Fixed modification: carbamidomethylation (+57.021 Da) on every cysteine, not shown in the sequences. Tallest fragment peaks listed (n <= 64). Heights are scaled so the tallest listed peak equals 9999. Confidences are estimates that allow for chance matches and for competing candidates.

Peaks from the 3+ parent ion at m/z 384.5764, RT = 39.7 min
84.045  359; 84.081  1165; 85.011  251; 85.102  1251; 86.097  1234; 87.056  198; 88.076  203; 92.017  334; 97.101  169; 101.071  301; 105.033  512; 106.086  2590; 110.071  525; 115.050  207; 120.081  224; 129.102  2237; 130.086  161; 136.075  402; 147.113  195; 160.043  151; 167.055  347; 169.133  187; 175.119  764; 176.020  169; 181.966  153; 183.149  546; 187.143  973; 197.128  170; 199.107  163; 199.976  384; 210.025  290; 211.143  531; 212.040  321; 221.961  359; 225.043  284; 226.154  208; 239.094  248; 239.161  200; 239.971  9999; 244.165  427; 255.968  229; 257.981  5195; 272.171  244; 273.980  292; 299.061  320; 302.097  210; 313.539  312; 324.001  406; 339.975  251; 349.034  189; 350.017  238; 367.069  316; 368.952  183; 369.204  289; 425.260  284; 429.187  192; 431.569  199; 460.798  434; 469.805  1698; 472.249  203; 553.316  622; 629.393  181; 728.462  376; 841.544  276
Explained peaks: y1 +K (147.113), y2 +P (244.165), y5 +KEK (629.393), y6 +V (728.462), y7 +L (841.544), y8^2 +P (469.805), y8^3 (313.539), b2 +GG (115.050), y1-H2O (129.102), y1-NH3 (130.086), y2-H2O (226.154), y8-H2O^2 (460.798), a2 (87.056), immonium E-H2O (84.045), immonium K-NH3 (84.081), immonium L/I (86.097)
Likeliest peptide: GGVPLVKEKPK (very likely, 90%)
PTMs: none; Elemental formula: C53H94N14O14; Theoretical neutral mass: 1150.7074 Da; Error: -0.0 ppm; Cleavages seen: 7 of 10; Neutral mass: 1150.707 Da

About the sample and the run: The study's record names Homo sapiens and Mus musculus. The peptides come from proteins digested with trypsin. The instrument used was Q Exactive.